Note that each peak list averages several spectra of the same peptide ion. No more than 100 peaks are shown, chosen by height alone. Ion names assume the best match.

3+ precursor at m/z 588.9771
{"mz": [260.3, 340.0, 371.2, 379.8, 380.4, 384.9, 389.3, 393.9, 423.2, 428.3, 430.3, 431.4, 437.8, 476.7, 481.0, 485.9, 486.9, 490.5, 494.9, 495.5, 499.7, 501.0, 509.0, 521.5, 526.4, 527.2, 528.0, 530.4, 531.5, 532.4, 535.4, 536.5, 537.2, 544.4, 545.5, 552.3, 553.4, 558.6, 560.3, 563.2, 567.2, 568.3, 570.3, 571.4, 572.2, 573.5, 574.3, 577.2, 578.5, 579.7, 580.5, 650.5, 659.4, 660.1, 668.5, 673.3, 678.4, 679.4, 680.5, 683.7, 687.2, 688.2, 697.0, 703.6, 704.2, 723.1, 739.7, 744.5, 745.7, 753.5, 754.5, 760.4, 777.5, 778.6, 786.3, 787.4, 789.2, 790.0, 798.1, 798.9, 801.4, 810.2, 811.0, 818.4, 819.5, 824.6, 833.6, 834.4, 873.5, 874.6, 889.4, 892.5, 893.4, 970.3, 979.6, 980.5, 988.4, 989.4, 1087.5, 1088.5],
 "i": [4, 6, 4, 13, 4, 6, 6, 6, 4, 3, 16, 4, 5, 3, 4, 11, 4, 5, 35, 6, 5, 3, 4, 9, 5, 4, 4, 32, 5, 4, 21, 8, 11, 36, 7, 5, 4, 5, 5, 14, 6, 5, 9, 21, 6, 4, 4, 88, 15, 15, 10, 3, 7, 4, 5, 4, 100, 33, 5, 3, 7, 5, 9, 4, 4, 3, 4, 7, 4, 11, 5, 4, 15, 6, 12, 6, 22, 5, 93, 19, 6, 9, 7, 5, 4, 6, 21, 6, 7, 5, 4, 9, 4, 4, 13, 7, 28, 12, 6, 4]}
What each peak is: 430.3 is y4, 431.4 is y4 13C, 485.9 is b9-H2O(2+), 494.9 is b9(2+), 535.4 is b10-H2O(2+), 544.4 is b10(2+), 577.2 is y5, 673.3 is b6, 678.4 is y6, 679.4 is y6 13C, 697.0 is y12(2+) or b13(2+), 753.5 is b14(2+), 777.5 is y7, 778.6 is y7 13C, 786.3 is b7, 787.4 is b7 13C, 798.1 is y14(2+), 810.2 is b15(2+), 833.6 is y15(2+), 892.5 is y8, 893.4 is y8 13C, 979.6 is y9, 980.5 is y9 13C, 988.4 is b9, 989.4 is b9 13C, 1087.5 is b10, 1088.5 is b10 13C
What it could be:
  VASDHYLSDVTFGIIK 0.99
Chemical formula: C81H125N19O25; Explained intensity: 56%; Protein: F-actin-capping protein subunit alpha (acp1, Q10434)

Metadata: The origin of the sample is Schizosaccharomyces pombe. Fragmentation was done with CID. Low-resolution MS/MS; allow 0.5 m/z on fragment masses.